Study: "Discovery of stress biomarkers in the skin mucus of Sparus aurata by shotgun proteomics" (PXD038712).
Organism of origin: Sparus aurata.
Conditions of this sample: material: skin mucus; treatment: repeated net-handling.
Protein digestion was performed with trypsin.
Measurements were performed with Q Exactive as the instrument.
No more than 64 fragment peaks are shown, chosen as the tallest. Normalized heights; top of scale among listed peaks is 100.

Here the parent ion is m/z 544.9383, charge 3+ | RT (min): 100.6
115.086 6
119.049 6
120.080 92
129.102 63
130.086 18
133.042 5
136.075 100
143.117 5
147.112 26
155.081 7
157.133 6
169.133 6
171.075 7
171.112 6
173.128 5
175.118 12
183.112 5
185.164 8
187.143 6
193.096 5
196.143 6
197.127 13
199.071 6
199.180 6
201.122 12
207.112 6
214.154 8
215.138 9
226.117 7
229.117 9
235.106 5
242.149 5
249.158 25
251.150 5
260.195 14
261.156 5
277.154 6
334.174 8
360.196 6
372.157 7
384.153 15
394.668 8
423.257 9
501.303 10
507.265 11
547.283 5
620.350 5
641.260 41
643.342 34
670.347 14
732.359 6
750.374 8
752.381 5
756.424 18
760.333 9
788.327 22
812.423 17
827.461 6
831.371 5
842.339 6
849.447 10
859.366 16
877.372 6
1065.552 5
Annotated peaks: 147.11 y1 +K; 260.20 y2 +L; 423.26 y3 +Y; 643.34 y5 +GY; 756.42 y6 +I; 827.46 y7 +A; 752.38 y13(2+); 877.37 b8; 129.10 y1-H2O; 130.09 y1-NH3; 199.07 b2-H2O; 641.26 b6-H2O; 788.33 b7-H2O; 394.67 b7-H2O(2+); 859.37 b8-H2O; 143.12 internal-IG-CO; 171.11 internal-IG; 242.15 internal-AIG; 249.16 internal-YL-CO; 277.15 internal-YL; 334.17 internal-IGY; 384.15 internal-GYY; 120.08 imm(F); 136.08 imm(Y)
Best candidate: ESGDRNFAIGYYLK (very strong)
Modifications: none; Error: -0.8 ppm; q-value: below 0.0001; Order not fixed by the main ion series: S2-F7, G10-Y11